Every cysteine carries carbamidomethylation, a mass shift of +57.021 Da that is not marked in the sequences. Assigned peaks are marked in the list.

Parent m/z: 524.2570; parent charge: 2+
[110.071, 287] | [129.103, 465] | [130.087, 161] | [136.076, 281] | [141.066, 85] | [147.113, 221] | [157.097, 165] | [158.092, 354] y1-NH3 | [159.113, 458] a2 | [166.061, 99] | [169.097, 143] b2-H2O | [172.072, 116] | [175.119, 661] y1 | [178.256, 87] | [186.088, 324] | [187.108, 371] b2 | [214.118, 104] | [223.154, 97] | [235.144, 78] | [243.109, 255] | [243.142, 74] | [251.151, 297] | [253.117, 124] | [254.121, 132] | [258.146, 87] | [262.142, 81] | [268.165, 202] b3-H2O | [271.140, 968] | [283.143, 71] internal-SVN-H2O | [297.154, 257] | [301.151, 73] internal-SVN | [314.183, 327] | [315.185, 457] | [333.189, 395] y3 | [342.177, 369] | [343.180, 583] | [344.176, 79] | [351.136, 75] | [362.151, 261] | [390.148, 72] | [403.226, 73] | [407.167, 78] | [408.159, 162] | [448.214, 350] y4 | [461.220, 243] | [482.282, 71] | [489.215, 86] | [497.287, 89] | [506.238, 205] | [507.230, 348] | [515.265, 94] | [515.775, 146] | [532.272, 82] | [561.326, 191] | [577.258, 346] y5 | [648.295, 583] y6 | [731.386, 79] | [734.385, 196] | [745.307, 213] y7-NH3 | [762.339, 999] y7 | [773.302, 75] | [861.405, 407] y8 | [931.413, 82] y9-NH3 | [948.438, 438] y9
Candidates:
1. VSVNAEDASR | 0.99
PTMs: none
Formula: C41H70N14O18
Monoisotopic mass: 1046.4993 Da
Bonds covered: 8 of 9
Neutral mass: 1046.499 Da
Specificity: one end was not made by the enzyme
Residues the ladder does not order: A8-S9

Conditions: The sample derives from Moorella thermoacetica ATCC 39073. Proteolytic enzyme: trypsin. Spectra from Orbitrap Fusion Lumos, fragmentation method HCD.